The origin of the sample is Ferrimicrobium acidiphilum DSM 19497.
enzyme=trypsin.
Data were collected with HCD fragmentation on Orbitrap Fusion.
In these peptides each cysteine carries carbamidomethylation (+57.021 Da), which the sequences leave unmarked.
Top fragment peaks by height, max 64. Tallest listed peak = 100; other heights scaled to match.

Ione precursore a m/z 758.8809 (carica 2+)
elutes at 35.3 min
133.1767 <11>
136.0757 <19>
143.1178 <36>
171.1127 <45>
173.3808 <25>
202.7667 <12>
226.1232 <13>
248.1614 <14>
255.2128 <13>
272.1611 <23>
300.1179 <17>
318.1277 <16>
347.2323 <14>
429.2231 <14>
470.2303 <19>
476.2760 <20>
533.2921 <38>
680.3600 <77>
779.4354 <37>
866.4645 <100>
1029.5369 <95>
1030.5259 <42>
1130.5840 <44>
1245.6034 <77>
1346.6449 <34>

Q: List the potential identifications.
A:
* GLTN[+0.9840]TYSVFGQ[+0.9840]VTK	99%

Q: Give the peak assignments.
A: y8 = 866.4645 | y9 = 1029.5369 | y6 = 680.3600 | y11 = 1245.6034 | b2 = 171.1127 | y10 = 1130.5840 | y5 = 533.2921 | y7 = 779.4354 | a2 = 143.1178 | y12 = 1346.6449 | b3 = 272.1611 | y4 = 476.2760 | b5-H2O = 470.2303 | Imm-Y = 136.0757 | y2 = 248.1614 | y3 = 347.2323

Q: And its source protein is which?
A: Peptidyl-prolyl cis-trans isomerase (cypB, A0A0D8FTG1), residues 215 to 228.

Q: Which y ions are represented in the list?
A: y2, y3, y4, y5, y6, y7, y8, y9, y10, y11 and y12.

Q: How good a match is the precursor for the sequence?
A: Compared with the calculated m/z (758.8801), the error amounts to +1.0 ppm.